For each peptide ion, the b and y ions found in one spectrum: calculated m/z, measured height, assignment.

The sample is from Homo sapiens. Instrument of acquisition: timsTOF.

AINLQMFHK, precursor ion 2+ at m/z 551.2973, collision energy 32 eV
284.172	74	y2+
299.171	47	b3+
412.255	45	b4+
431.240	100	y3+
562.281	62	y4+
690.339	60	y5+
803.423	45	y6+
818.423	24	b7+
917.466	75	y7+

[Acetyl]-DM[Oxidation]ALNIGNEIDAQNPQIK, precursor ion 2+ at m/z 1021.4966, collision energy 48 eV
485.308	63	y4+
727.410	58	y6+
798.447	79	y7+
913.474	62	y8+
1026.558	100	y9+
1155.600	38	y10+
1269.643	41	y11+
1326.665	8	y12+
1439.749	46	y13+

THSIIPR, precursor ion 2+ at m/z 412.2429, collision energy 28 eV
239.114	62	b2+
272.172	78	y2+
326.146	51	b3+
385.256	80	y3+
498.340	98	y4+
552.314	67	b5+
585.372	100	y5+
722.431	17	y6+

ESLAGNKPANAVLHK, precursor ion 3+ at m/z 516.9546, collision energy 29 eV
330.166	45	b3+
397.256	60	y3+
489.298	58	y9++
496.324	40	y4+
567.361	55	y5+
574.830	46	y11++
610.349	100	y12++
633.346	34	b13++
666.891	73	y13++
681.404	30	y6+
710.407	29	y14++
752.441	39	y7+
849.494	74	y8+

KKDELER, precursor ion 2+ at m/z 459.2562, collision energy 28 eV
257.197	5	b2+
304.162	5	y2+
372.224	5	b3+
417.246	21	y3+
501.267	8	b4+
546.288	31	y4+
614.351	5	b5+
661.315	100	y5+
743.393	8	b6+
789.410	78	y6+

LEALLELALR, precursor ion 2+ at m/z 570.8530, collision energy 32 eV
243.134	97	b2+
288.203	80	y2+
314.171	93	b3+
427.255	9	b4+
472.324	60	y4+
601.367	100	y5+
714.451	60	y6+
827.535	21	y7+
898.572	54	y8+
1027.615	58	y9+

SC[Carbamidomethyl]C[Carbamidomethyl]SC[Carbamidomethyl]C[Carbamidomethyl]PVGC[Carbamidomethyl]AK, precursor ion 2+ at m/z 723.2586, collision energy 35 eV
218.150	32	y2+
248.070	36	b2+
378.181	40	y3+
408.101	33	b3+
435.202	100	y4+
495.133	16	b4+
534.270	22	y5+
631.323	61	y6+
655.163	17	b5+
791.354	23	y7+
815.194	48	b6+
912.247	24	b7+
951.385	35	y8+
1011.315	10	b8+
1038.417	49	y9+
1198.447	38	y10+
1228.367	16	b10+
1299.404	11	b11+

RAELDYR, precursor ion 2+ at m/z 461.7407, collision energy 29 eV
228.146	20	b2+
338.182	63	y2+
357.188	17	b3+
453.209	20	y3+
470.272	32	b4+
566.293	17	y4+
585.299	100	b5+
695.336	9	y5+
748.362	12	b6+
766.373	16	y6+

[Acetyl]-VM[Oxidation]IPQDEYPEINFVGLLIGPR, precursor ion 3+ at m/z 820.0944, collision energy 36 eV
329.193	98	y3+
412.771	100	y8++
442.277	80	y4+
543.327	60	y10++
555.361	67	y5+
668.445	63	y6+
712.917	65	y13++
725.467	95	y7+
824.535	99	y8+
971.604	67	y9+
1029.039	37	y18++
1085.647	57	y10+
1198.731	38	y11+
1327.773	57	y12+

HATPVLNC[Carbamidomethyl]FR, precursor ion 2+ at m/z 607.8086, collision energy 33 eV
209.103	100	b2+
310.151	68	b3+
596.261	47	y4+
709.345	43	y5+
808.413	57	y6+
905.466	54	y7+
1006.514	47	y8+
1077.551	19	y9+